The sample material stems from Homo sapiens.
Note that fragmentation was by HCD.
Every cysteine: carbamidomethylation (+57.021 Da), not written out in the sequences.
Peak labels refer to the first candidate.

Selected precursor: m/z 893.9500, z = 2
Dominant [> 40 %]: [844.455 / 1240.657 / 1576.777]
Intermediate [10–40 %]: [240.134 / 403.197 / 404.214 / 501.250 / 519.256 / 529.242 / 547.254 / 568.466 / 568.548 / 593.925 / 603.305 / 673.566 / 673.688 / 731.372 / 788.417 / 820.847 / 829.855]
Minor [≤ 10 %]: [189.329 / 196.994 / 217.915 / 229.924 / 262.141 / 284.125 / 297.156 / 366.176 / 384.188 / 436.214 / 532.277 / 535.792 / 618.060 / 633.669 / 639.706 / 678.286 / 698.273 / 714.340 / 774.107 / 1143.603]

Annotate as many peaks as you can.
y12 (1240.657), y8 (844.455), a5 (519.256), y7 (731.372), y6 (603.305), b5 (547.254), b2 (240.134), b5-H2O (529.242), y4 (404.214), y11 (1143.603), y7-NH3 (714.340), b4 (384.188), b4-H2O (366.176), int PDA (284.125), y5 (532.277), b3 (297.156), y2 (262.141)

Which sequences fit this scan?
  (-17.03)-QKGSYPDAILQAQAADK (almost certain, 99%)

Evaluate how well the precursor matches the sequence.
m/z (calc) = 893.9521; error = -2.4 ppm.

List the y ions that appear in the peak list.
y2, y4, y5, y6, y7, y8, y11 and y12.

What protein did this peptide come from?
Plasminogen activator inhibitor 2 (SERPINB2, P05120), residues 86 to 102.

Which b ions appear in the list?
b2, b3, b4 and b5.